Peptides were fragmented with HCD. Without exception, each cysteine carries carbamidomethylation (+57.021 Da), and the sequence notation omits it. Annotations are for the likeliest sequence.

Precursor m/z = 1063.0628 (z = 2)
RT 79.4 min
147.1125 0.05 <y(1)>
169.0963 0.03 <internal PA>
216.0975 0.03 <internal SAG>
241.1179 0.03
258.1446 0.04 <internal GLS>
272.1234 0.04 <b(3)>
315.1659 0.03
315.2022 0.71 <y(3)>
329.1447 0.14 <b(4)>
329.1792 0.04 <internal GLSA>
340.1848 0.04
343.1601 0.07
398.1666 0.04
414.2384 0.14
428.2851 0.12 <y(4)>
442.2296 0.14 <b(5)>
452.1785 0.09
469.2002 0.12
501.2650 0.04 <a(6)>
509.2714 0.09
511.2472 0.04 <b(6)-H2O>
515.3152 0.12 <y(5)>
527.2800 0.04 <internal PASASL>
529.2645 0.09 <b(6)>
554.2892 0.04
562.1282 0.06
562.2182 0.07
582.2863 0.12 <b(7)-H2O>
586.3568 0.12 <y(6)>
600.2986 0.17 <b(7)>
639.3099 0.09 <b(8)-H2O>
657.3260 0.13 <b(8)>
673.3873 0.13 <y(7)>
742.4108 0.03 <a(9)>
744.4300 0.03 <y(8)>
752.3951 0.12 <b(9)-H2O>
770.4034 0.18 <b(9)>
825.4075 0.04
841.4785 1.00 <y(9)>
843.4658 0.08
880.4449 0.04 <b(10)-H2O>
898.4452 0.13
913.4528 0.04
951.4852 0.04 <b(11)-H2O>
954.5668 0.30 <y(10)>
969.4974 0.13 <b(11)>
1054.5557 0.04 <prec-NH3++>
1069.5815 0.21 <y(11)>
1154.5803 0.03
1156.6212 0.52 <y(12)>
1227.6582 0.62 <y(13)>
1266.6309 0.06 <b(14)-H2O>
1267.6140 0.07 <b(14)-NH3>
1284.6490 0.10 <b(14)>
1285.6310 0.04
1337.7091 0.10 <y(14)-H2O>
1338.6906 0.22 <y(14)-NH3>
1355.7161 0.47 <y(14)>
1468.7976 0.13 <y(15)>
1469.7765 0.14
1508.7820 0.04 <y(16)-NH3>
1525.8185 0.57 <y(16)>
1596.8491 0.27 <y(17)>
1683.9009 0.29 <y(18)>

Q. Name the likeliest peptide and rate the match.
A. GDVGLSAGLQASDLPASASLPAK
Match confidence: 0.99
Also possible: none close

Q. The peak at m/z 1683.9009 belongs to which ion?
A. That's y(18) at m/z 1683.9009, in other words the last 18 residues (SAGLQASDLPASASLPAK), charge 1+.

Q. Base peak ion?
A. Ion y(9) is the peak at m/z 841.4785: the last 9 residues (PASASLPAK), charge 1+.

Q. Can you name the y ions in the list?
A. y1, y3, y4, y5, y6, y7, y8, y9, y10, y11, y12, y13, y14, y15, y16, y17 and y18.